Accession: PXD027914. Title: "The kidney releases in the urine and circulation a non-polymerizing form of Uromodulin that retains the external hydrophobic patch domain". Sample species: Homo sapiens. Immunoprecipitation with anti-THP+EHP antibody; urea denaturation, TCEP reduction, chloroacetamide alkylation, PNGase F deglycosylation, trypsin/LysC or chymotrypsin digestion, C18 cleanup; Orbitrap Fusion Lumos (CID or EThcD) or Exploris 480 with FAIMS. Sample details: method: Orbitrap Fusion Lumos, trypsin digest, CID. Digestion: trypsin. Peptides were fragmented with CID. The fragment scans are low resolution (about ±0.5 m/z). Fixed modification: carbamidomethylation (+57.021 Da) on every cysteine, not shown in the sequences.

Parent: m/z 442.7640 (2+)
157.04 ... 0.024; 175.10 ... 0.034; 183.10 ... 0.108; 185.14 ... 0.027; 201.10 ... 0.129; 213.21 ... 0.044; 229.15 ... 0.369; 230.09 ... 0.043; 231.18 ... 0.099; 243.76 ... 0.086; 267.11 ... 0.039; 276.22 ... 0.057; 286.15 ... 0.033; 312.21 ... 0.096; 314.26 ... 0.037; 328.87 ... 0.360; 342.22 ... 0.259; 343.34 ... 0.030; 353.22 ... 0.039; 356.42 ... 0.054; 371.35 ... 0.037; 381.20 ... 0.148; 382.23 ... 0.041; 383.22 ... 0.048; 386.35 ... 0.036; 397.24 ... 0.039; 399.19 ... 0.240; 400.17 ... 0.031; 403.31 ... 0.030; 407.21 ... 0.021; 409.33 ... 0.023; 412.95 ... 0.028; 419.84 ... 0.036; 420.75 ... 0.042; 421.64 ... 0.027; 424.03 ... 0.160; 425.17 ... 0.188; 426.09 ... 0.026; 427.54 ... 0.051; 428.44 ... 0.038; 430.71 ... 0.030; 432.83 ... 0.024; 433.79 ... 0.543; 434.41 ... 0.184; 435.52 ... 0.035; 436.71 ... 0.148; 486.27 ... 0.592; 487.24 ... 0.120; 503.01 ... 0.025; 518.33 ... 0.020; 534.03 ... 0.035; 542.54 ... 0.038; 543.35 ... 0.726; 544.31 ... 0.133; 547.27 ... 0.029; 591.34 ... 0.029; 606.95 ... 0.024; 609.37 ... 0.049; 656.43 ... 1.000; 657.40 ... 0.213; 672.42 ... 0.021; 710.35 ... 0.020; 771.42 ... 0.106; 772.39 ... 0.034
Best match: LDLGPITR
Assignment confidence: 99%
Could also be: none
Calculated monoisotopic mass: 883.5127 Da; Error: +0.8 ppm; Bond coverage: 6 of 7; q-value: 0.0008; Taxon: Homo sapiens; Specificity: one end was not made by the enzyme; Order taken from the database: P5-I6
Fragment annotation:
* 656.43 = y6
* 543.35 = y5
* 486.27 = y4
* 433.79 = precursor-H2O++
* 229.15 = b2
* 328.87 = y6++
* 342.22 = b3
* 399.19 = b4
* 657.40 = y6 M+1
* 381.20 = b4-H2O
* 544.31 = y5 M+1
* 201.10 = a2
* 487.24 = y4 M+1
* 771.42 = y7
* 243.76 = y4++
* 276.22 = y2
* 609.37 = b6
* 382.23 = b4-H2O M+1
* 314.26 = a3
* 772.39 = y7 M+1
* 175.10 = y1
* 400.17 = b4 M+1
* 591.34 = b6-H2O
* 710.35 = b7